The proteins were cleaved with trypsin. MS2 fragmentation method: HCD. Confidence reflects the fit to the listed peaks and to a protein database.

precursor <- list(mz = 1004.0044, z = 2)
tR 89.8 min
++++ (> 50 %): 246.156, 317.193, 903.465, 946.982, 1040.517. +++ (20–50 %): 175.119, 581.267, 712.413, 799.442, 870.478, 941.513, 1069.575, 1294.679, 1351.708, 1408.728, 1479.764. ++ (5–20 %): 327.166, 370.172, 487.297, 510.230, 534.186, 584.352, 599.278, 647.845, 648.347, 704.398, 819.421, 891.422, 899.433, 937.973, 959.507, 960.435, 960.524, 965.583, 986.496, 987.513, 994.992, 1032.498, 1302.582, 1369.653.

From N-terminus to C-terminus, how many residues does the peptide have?
25 residues.

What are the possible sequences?
[+43.0058]-ASPAGTAGGPGAGAAAGGTGPLAAR - very strong

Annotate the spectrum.
175.119 (y1+), 246.156 (y2+), 317.193 (y3+), 327.166 (int(PAGT)), 370.172 (b4+), 510.230 (b6-H2O+), 581.267 (b7-H2O+), 584.352 (y6+), 599.278 (b7+), 647.845 (y16++), 648.347 (y16++ 13C), 799.442 (y9+), 819.421 (y21++), 870.478 (y10+), 903.465 (y23++), 937.973 (y24-H2O++), 941.513 (y11+), 946.982 (y24++), 994.992 (p-H2O++), 1069.575 (y13+), 1294.679 (y16+), 1351.708 (y17+), 1408.728 (y18+), 1479.764 (y19+)

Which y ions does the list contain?
y1, y2, y3, y6, y9, y10, y11, y13, y16, y17, y18, y19, y21, y23 and y24.

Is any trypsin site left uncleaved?
No site was missed.

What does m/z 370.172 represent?
m/z 370.172 is b4+: the first 4 residues (ASPA), charge 1+.

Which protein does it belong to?
Transcription initiation factor TFIID subunit 10 (TAF10, Q12962), residues 43 to 67.